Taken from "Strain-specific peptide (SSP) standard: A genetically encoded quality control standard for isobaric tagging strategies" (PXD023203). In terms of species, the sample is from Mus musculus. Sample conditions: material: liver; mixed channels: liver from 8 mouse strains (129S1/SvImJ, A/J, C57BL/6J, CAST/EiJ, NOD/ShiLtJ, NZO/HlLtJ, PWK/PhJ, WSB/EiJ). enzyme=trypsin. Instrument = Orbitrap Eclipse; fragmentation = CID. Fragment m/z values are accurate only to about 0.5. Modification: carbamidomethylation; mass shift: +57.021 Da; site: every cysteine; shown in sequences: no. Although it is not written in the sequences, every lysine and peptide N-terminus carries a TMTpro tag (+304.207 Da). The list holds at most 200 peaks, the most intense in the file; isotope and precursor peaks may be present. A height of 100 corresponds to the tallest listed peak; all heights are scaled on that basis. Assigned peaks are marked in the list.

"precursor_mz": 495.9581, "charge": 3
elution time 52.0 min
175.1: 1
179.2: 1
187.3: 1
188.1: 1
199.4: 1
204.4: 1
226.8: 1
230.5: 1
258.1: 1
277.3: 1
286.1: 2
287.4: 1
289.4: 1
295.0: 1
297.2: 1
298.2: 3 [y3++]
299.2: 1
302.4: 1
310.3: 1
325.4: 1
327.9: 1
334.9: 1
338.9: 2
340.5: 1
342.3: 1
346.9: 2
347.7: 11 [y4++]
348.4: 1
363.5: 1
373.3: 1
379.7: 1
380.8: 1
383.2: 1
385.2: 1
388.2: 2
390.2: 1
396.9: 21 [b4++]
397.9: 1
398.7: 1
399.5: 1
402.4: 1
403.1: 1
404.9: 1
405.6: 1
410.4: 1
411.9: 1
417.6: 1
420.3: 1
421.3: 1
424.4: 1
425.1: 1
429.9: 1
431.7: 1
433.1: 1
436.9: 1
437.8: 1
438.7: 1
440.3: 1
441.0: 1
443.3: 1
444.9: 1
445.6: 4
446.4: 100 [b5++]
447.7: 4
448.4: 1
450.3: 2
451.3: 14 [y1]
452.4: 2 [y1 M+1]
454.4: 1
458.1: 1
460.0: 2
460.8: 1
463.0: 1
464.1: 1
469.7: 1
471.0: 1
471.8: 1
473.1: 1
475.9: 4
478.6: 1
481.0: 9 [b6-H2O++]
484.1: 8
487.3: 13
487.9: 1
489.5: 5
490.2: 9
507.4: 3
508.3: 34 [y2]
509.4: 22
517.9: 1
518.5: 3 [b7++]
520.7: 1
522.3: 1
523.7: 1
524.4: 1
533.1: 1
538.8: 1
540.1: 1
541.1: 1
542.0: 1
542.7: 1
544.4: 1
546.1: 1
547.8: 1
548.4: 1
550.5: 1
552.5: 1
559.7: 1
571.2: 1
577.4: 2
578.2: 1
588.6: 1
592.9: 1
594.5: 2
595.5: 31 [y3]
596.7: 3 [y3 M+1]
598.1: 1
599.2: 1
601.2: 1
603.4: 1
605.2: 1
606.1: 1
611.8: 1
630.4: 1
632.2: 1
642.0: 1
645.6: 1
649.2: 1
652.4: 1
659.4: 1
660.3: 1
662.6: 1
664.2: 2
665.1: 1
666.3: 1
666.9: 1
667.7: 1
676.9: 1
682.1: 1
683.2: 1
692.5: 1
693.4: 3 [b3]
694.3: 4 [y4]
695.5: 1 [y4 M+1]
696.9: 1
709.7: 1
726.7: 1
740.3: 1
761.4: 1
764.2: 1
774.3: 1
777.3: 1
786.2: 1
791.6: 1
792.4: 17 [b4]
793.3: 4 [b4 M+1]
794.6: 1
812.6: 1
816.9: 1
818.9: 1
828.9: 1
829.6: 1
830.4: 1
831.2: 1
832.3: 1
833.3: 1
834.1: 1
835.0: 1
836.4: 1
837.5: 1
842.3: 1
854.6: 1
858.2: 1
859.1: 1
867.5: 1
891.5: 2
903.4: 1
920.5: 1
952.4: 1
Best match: CEVVVSGK - 99%
Formula: C52[13C]14H114N12[15N]4O19S | Mass error: +0.5 ppm | Share of listed intensity explained: 66% | Source protein: Small ribosomal subunit protein uS3 (Rps3, P62908) | Position in protein: 134-141 | Species: Mus musculus | Neutral mass: 1484.852 Da | Termini: one end was not made by the enzyme | Stretches of unproven order: C1-V3